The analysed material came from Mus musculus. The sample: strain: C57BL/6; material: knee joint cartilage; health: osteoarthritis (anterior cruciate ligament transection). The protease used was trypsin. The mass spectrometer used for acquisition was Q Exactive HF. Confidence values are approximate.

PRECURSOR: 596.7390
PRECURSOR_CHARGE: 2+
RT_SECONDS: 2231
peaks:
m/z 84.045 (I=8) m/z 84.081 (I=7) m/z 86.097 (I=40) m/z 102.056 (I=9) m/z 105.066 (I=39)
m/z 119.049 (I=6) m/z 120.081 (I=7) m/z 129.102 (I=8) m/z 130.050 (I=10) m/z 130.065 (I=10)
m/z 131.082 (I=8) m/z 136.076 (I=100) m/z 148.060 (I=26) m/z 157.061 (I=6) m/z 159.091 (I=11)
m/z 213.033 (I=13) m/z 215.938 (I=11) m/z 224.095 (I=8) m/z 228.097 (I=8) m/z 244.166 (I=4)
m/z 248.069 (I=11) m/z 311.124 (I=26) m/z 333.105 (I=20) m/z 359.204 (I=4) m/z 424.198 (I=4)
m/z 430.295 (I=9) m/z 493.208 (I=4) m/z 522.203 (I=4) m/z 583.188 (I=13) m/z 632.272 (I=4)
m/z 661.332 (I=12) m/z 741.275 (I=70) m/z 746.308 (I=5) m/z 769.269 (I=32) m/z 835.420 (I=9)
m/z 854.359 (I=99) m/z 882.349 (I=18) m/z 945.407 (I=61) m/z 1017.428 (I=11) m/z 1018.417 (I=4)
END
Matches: no reliable match